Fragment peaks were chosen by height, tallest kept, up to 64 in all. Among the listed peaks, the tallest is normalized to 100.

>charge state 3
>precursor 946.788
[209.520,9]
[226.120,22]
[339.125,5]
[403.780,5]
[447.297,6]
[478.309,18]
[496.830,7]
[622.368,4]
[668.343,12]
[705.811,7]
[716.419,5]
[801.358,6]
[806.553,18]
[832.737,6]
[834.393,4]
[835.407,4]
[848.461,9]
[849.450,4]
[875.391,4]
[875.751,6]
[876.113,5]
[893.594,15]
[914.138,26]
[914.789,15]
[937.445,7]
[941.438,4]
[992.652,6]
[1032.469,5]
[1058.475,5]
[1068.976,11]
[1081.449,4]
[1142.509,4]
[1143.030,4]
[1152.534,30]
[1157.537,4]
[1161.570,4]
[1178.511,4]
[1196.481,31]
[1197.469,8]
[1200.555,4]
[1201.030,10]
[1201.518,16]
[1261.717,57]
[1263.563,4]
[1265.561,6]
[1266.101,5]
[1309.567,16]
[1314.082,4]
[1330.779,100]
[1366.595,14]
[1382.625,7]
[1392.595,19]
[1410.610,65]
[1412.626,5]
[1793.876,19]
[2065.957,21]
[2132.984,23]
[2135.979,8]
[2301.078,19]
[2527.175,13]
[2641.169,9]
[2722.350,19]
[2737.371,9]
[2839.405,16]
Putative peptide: DNEER(+6.02)EQSSDLTPS(+79.97)GDVSPVK(+4.03)PLSR(+6.02) [0.90]
Mods: a heavy SILAC label on R5, phosphorylation on S14, a SILAC label on K21 and a heavy SILAC label on R25
Calculated monoisotopic mass: 2837.3421 Da
Bond coverage: 8 of 24
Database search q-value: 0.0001
Protein: Microprocessor complex subunit DGCR8 (DGCR8, Q8WYQ5)
Organism: Homo sapiens
Order not fixed by the main ion series: D1-S9, P13-D16, P19-K21, P22-R25
Fragment ions: y4+ = 478.309; y7+ = 806.553; y7++ = 403.780; y8++ = 447.297; y9+ = 992.652; y9++ = 496.830; b9+ = 1081.449; b10+ = 1196.481; b11+ = 1309.567; b12+ = 1410.610; b12++ = 705.811; y13-H3PO4+ = 1330.779; y14-H3PO4++ = 716.419; b12-H2O+ = 1392.595; a12+ = 1382.625; p-H3PO4+++ = 914.138

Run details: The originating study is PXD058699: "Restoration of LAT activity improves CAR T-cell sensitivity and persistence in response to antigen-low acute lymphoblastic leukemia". Taxon: Homo sapiens. The protease used was trypsin. MS/MS acquired on Q Exactive HF-X. Processing: isotope clusters collapsed and converted to charge 1; other peaks left as measured.